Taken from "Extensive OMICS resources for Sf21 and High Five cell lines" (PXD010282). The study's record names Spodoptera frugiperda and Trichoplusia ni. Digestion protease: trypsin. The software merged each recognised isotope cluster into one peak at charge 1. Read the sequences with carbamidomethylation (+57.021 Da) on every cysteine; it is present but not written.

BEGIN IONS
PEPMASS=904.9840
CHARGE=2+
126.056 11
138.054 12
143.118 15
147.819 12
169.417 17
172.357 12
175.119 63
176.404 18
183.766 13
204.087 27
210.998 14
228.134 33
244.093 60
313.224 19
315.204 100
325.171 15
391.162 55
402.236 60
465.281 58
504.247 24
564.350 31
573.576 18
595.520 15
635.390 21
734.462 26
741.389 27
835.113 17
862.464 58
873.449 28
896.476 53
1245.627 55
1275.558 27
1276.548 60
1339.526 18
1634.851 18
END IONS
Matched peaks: 175.119: y1, 873.449: y7, 1245.627: y11, 741.389: y13^2+, 465.281: b4, 564.350: b5, 635.390: b6, 734.462: b7, 1634.851: b15, 402.236: b8-H2O^2+, 896.476: p-NH3^2+
Match: TLLHVAVSDVNDDVRR
Match confidence: probable
Theoretical neutral mass: 1807.9541 Da
Error: -0.3 ppm
Bonds covered: 7 of 15
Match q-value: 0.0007
Protein: 26S proteasome non-ATPase regulatory subunit 1 (LOC118267453, A0A2H1W0Q6)
Protein positions: 604-619
Organism: Spodoptera frugiperda
Order not shown by the fragments: T1-L3, S8-D9, V10-R15